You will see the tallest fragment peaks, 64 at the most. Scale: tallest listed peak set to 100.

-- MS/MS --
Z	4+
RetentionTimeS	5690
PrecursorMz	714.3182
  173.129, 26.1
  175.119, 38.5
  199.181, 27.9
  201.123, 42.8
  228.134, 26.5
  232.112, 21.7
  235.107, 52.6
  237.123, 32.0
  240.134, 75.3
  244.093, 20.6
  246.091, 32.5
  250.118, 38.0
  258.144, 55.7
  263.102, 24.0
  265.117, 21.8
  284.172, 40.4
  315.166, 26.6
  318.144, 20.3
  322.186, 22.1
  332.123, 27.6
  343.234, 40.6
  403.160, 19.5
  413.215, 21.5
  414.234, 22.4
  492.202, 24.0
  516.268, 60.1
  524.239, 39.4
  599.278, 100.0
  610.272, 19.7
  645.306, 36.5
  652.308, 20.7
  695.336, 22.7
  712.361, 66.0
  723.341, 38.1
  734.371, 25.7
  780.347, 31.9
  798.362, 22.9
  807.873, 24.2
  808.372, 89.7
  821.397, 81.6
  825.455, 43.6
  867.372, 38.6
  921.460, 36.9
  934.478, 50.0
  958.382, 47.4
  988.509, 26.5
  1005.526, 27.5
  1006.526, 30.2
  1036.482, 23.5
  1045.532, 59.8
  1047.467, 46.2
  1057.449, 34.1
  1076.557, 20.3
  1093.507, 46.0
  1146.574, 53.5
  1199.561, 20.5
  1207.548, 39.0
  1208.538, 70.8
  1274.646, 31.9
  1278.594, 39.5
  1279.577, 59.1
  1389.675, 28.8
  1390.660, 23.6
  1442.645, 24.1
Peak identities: 244.093 [internal DGA], 284.172 [y2], 413.215 [y3], 524.239 [y4-H2O], 599.278 [y5], 610.272 [b6], 695.336 [y13^2], 712.361 [y6], 780.347 [b8-H2O], 798.362 [b8], 825.455 [y7], 958.382 [b9], 988.509 [y8], 1045.532 [y9], 1057.449 [b10], 1146.574 [y10], 1208.538 [y22^2], 1274.646 [y12], 1389.675 [y13]
Rank 1: MGIHGNSTC[+57.0215]VMNYDGATGYLLGEEHK (99%)
PTMs: carbamidomethylation on C9
Chemical formula: C120H184N34O41S3
Theoretical neutral mass: 2853.2520 Da
Precursor error: -2.9 ppm
Matched intensity: 33%
Bonds covered: 15 of 25
Organism: Ruegeria pomeroyi
Neutral mass: 2853.244 Da
Residues whose order the peaks leave open: M1-H4, G5-N6, S7-T8, M11-Y13, G15-A16, G22-E23, H25-K26

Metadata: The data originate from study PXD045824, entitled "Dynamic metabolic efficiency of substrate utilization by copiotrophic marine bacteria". Species in the dataset: Alteromonas macleodii and Ruegeria pomeroyi DSS-3. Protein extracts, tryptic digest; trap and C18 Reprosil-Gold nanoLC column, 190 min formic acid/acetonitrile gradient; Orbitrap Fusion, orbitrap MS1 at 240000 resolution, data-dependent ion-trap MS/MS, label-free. The sample: strain: DSS-3; material: cells; medium: acetate. Digested with trypsin. Acquisition was done on Orbitrap Fusion.